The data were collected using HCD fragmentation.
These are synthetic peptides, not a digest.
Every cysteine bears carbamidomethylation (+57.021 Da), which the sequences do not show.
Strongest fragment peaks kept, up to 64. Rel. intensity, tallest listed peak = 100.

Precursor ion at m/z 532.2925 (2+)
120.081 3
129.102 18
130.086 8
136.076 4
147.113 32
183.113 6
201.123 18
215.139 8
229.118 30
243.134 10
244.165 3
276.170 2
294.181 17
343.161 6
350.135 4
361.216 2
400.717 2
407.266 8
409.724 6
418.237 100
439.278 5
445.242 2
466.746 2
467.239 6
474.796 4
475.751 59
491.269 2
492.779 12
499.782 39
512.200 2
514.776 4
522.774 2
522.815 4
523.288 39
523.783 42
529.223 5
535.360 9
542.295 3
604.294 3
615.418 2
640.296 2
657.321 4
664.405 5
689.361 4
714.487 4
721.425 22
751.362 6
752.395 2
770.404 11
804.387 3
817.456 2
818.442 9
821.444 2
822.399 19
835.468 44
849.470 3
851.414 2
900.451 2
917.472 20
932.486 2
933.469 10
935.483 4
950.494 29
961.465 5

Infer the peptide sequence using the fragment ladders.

The precursor ion (m/z 532.2925, charge 2+) has a neutral mass of 1062.570 Da.

The y ladder begins at 19.018 (water plus a proton) and is read from the C-terminus:
y1 147.113: +128.095 = K
y2 294.181: +147.068 = F
y3 407.266: +113.085 = L/I
y4 535.360: +128.094 = K
y5 664.405: +129.045 = E
y6 721.425: +57.020 = G
y7 835.468: +114.043 = N
y8 950.494: +115.026 = D
MH+ - last y ion: 113.08 = L/I

Beginning at a proton (1.007), read the b ions from the N-terminus:
b2 229.118: +228.111 = tentatively D + L/I, or E + V, or M + P, order unknown
b3 343.161: +114.043 = N
b 529.223: +186.062 = tentatively W, or A + D, or E + G, order unknown
b 657.321: +128.098 = K
b 770.404: +113.083 = L/I
b 917.472: +147.068 = F
From the end of the b ladder to the whole peptide (MH+, less water): 128.10 = K

Matched to LDNGEKLFK, 1062.571 Da calc. Note that the steps do not separate L from I.

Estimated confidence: 99%
Peak identities: 120.081 = immonium F | 129.102 = y1-H2O | 130.086 = y1-NH3 | 147.113 = y1 | 201.123 = a2 | 229.118 = b2 | 276.170 = y2-H2O | 294.181 = y2 | 343.161 = b3 | 361.216 = y6++ | 407.266 = y3 | 409.724 = y7-NH3++ | 418.237 = y7++ | 466.746 = y8-H2O++ | 467.239 = y8-NH3++ | 475.751 = y8++ | 512.200 = b5-NH3 | 523.288 = precursor-H2O++ | 523.783 = precursor-NH3++ | 529.223 = b5 | 535.360 = y4 | 640.296 = b6-NH3 | 657.321 = b6 | 664.405 = y5 | 721.425 = y6 | 752.395 = b7-H2O | 770.404 = b7 | 817.456 = y7-H2O | 818.442 = y7-NH3 | 835.468 = y7 | 900.451 = b8-NH3 | 917.472 = b8 | 932.486 = y8-H2O | 933.469 = y8-NH3 | 950.494 = y8